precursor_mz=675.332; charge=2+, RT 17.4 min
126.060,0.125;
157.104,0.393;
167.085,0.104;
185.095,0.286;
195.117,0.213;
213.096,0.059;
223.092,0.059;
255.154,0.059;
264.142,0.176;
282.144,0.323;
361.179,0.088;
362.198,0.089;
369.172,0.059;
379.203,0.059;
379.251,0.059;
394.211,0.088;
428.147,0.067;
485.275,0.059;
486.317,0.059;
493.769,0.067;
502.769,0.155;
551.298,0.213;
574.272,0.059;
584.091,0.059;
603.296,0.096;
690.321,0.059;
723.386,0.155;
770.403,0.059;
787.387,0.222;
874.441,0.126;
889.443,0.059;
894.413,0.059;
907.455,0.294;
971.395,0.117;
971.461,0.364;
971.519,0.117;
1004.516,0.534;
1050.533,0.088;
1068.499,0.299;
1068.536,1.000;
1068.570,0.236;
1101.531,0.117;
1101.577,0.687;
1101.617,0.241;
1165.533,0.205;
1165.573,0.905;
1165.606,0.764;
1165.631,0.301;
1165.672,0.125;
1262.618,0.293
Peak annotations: {"y5+": 603.296, "y6+": 690.321, "y7+": 787.387, "y8+": 874.441, "y9+": 971.461, "y10+": 1068.499, "y11+": 1165.573, "y12+": 1262.618, "b2+": 185.095, "b3+": 282.144, "b4+": 379.203, "y2-NH3+": 255.154, "y7-CH4SO+": 723.386, "y9-CH4SO+": 907.455, "y10-CH4SO+": 1004.516, "y10-H2O+": 1050.533, "y11-CH4SO+": 1101.577, "y11-H2O++": 574.272, "b2-H2O+": 167.085, "b3-H2O+": 264.142, "b4-H2O+": 361.179, "a2+": 157.104}
Putative IDs:
1. SPPPPSPSPSM(+15.99)PR, secure
Chemical formula: C58H92N16O19S
Monoisotopic mass: 1348.6445 Da
Explained intensity: 54%
Order not shown by the fragments: P9-R13

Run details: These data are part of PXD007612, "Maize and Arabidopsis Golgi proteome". The study's record names Arabidopsis thaliana and Zea mays. Digested with trypsin. The mass spectrometer was TripleTOF 5600.